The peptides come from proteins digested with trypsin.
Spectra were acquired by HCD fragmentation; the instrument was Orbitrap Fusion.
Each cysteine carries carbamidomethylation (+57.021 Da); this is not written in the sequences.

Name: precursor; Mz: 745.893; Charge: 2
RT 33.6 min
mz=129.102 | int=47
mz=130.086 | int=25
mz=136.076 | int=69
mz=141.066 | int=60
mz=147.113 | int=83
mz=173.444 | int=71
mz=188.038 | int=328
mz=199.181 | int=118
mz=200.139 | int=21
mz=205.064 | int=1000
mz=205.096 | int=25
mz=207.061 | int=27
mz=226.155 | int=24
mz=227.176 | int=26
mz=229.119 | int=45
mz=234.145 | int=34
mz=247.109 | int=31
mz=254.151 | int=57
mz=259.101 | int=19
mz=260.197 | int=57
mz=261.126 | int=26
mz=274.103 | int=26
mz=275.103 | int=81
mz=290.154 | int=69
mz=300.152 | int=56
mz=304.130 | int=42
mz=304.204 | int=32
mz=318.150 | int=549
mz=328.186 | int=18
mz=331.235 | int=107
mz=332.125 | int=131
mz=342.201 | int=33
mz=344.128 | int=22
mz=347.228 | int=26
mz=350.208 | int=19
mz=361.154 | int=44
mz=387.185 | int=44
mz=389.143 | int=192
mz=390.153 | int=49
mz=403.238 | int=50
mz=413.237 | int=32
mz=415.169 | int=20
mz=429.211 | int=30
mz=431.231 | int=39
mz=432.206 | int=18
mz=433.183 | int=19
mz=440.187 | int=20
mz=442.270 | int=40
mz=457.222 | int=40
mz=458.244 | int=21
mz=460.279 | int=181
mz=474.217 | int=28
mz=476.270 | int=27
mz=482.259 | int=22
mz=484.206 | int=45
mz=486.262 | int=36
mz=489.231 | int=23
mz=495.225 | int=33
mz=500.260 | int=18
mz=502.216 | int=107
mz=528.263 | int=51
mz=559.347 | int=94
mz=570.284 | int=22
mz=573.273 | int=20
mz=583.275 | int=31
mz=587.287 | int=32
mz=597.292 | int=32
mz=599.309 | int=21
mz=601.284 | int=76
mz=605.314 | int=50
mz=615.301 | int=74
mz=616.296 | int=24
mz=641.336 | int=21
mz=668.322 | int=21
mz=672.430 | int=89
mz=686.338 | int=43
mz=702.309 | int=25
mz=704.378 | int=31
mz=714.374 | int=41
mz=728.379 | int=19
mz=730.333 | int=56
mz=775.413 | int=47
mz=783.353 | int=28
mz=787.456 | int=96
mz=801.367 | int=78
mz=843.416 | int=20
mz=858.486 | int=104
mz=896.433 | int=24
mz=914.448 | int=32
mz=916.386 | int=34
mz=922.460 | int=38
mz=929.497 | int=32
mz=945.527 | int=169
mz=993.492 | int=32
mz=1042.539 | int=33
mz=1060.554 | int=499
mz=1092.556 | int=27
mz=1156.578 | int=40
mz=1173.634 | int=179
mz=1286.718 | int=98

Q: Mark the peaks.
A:
205.064  b2
318.150  b3
1060.554  y10
460.279  y4
1173.634  y11
945.527  y9
199.181  int. LI-CO
331.235  y3
858.486  y8
1286.718  y12
787.456  y7
559.347  y5
672.430  y6
147.113  y1
290.154  a3
141.066  b2-CH4SO
254.151  b3-CH4SO
260.197  y2
403.238  a4
129.102  y1-H2O
229.119  int. ID
387.185  int. IDSA
442.270  y4-H2O
431.231  b4
1042.539  y10-H2O
342.201  int. LID
413.237  int. LVEA
227.176  int. LI
261.126  int. M[+15.9949]L
274.103  int. DSA
130.086  y1-NH3
482.259  b5-CH4SO
328.186  int. DLV

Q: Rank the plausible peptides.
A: GM[+15.9949]LIDSADLVEALK [almost certain]

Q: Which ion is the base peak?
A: The signal at m/z 205.064 corresponds to b2, namely the first 2 residues (GM), charge 1+.

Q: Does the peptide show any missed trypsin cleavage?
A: It has none.